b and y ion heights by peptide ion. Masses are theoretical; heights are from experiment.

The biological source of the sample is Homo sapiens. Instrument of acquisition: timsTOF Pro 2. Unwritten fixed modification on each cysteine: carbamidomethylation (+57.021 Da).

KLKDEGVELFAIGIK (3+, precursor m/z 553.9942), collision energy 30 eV
pic 317.218 / 54 y3
pic 385.724 / 39 b7^2
pic 430.302 / 28 y4
pic 485.308 / 32 b4
pic 501.340 / 45 y5
pic 614.351 / 17 b5
pic 648.408 / 100 y6
pic 671.372 / 60 b6
pic 672.382 / 47 b12^2
pic 757.435 / 56 b14^2
pic 761.492 / 37 y7
pic 766.440 / 88 y14^2
pic 770.441 / 19 b7
pic 890.535 / 41 y8
pic 899.483 / 40 b8
pic 989.603 / 22 y9
pic 1012.567 / 33 b9
pic 1230.673 / 26 b11

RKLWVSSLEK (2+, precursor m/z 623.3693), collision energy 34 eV
pic 276.155 / 70 y2
pic 389.239 / 79 y3
pic 398.287 / 100 b3
pic 476.271 / 19 y4
pic 563.304 / 7 y5
pic 584.367 / 41 b4
pic 662.372 / 57 y6
pic 683.435 / 64 b5
pic 770.467 / 35 b6
pic 848.451 / 32 y7
pic 857.499 / 31 b7
pic 970.583 / 59 b8
pic 1099.626 / 37 b9

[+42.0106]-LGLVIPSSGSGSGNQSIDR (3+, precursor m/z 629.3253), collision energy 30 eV
pic 618.321 / 34 y5
pic 674.808 / 48 y14^2
pic 731.350 / 100 y15^2
pic 732.363 / 40 y6
pic 780.884 / 86 y16^2
pic 837.426 / 30 y17^2

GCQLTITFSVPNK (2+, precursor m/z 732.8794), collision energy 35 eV
pic 346.118 / 49 b3
pic 358.208 / 65 y3
pic 457.277 / 48 y4
pic 459.202 / 39 b4
pic 544.309 / 41 y5
pic 560.250 / 30 b5
pic 673.334 / 49 b6
pic 691.377 / 57 y6
pic 792.425 / 100 y7
pic 905.509 / 30 y8
pic 921.450 / 23 b8
pic 1006.557 / 67 y9
pic 1008.482 / 27 b9
pic 1107.550 / 13 b10
pic 1119.641 / 41 y10
pic 1247.699 / 25 y11
pic 1318.646 / 44 b12

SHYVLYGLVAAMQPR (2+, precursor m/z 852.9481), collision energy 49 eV
pic 225.098 / 36 b2
pic 388.162 / 54 b3
pic 400.230 / 27 y3
pic 487.230 / 81 b4
pic 531.271 / 49 y4
pic 600.314 / 70 b5
pic 602.308 / 38 y5
pic 673.345 / 47 y6
pic 763.377 / 37 b6
pic 772.413 / 68 y7
pic 820.399 / 46 b7
pic 885.497 / 100 y8
pic 933.483 / 21 b8
pic 942.519 / 60 y9
pic 1032.551 / 34 b9
pic 1103.588 / 11 b10
pic 1105.582 / 32 y10
pic 1174.625 / 44 b11
pic 1218.666 / 40 y11
pic 1317.735 / 51 y12
pic 1480.798 / 13 y13

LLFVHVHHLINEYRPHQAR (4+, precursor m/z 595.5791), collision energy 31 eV
pic 374.244 / 20 b3
pic 464.249 / 40 y7^2
pic 492.282 / 40 b8^2
pic 548.824 / 47 b9^2
pic 585.792 / 56 y9^2
pic 610.371 / 39 b5
pic 642.334 / 30 y10^2
pic 698.876 / 40 y11^2
pic 767.405 / 61 y12^2
pic 835.935 / 100 y13^2
pic 846.498 / 40 b7
pic 885.469 / 54 y14^2
pic 953.998 / 65 y15^2

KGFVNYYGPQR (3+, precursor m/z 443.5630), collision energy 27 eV
pic 200.619 / 6 y3^2
pic 333.192 / 25 b3
pic 392.193 / 48 y6^2
pic 400.230 / 47 y3
pic 432.261 / 24 b4
pic 449.214 / 23 y7^2
pic 457.252 / 100 y4
pic 546.303 / 35 b5
pic 620.315 / 38 y5
pic 709.367 / 49 b6
pic 783.378 / 27 y6
pic 897.421 / 15 y7

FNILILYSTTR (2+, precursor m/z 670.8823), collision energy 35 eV
pic 262.119 / 51 b2
pic 375.203 / 50 b3
pic 464.246 / 23 y4
pic 488.287 / 28 b4
pic 601.371 / 32 b5
pic 627.310 / 56 y5
pic 714.455 / 29 b6
pic 740.394 / 62 y6
pic 853.478 / 100 y7
pic 964.550 / 11 b8
pic 966.562 / 79 y8
pic 1079.646 / 17 y9
pic 1193.689 / 30 y10

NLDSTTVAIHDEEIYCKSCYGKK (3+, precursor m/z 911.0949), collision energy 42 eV
pic 343.161 / 44 b3
pic 430.193 / 42 b4
pic 597.276 / 5 y9^2
pic 632.289 / 63 b6
pic 653.818 / 38 y10^2
pic 713.328 / 34 b13^2
pic 731.357 / 34 b7
pic 840.374 / 31 y13^2
pic 851.402 / 26 b15^2
pic 908.903 / 53 y14^2
pic 915.478 / 16 b9
pic 965.445 / 40 y15^2
pic 1000.964 / 41 y16^2
pic 1030.481 / 51 y8
pic 1050.498 / 24 y17^2
pic 1101.022 / 7 y18^2
pic 1151.546 / 58 y19^2
pic 1195.062 / 70 y20^2
pic 1252.575 / 100 y21^2
pic 1435.671 / 32 y11

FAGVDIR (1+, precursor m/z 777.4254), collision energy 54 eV
pic 276.134 / 40 b3
pic 288.203 / 75 y2
pic 375.203 / 75 b4
pic 403.230 / 69 y3
pic 490.230 / 68 b5
pic 559.320 / 96 y5
pic 630.357 / 100 y6

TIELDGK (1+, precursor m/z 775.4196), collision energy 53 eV
pic 319.161 / 100 y3
pic 344.182 / 65 b3
pic 432.245 / 27 y4
pic 561.288 / 75 y5
pic 629.314 / 65 b6